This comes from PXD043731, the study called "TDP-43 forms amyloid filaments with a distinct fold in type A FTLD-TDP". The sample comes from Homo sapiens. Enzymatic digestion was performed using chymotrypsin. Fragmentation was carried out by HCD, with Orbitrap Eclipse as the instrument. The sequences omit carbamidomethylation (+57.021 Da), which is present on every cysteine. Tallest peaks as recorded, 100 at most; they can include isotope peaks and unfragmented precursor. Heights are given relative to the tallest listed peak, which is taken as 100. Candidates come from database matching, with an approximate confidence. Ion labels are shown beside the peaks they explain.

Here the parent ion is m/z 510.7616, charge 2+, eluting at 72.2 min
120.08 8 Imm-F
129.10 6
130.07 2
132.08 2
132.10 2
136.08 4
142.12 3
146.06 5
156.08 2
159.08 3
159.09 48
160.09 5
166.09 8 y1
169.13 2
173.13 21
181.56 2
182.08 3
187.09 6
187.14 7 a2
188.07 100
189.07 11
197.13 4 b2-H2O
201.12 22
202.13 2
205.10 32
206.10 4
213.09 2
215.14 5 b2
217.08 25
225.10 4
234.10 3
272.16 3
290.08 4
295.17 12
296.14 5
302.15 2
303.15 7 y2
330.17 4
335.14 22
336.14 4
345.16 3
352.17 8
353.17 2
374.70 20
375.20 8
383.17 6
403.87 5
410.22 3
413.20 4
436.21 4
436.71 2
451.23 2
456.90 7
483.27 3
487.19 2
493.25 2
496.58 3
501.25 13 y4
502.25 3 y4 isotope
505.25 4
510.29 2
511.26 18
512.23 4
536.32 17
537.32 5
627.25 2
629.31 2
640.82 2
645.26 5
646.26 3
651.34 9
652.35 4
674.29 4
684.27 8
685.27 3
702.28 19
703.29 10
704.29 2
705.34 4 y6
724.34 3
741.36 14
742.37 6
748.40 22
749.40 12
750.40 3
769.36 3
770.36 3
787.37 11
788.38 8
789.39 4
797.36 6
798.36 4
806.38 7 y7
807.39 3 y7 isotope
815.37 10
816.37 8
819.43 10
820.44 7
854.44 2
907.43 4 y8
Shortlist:
1. ITTGFPTHF, 90%
Modified residues: none; Elemental formula: C49H69N11O13; Monoisotopic mass: 1019.5076 Da; Mass error: +1.0 ppm; Explained intensity: 9%; Cleavages seen: 6 of 8; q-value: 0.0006; Protein's organism: Homo sapiens; Precursor neutral mass: 1019.509 Da; Stretches of unproven order: G4-F5, P6-T7
Looks chimeric with: SLAPDTRLF (2+, m/z 510.28): b2 at 201.12 | b3 at 272.16 | y4 at 536.32 | y5 at 651.34 | y6 at 748.40 | y7 at 819.43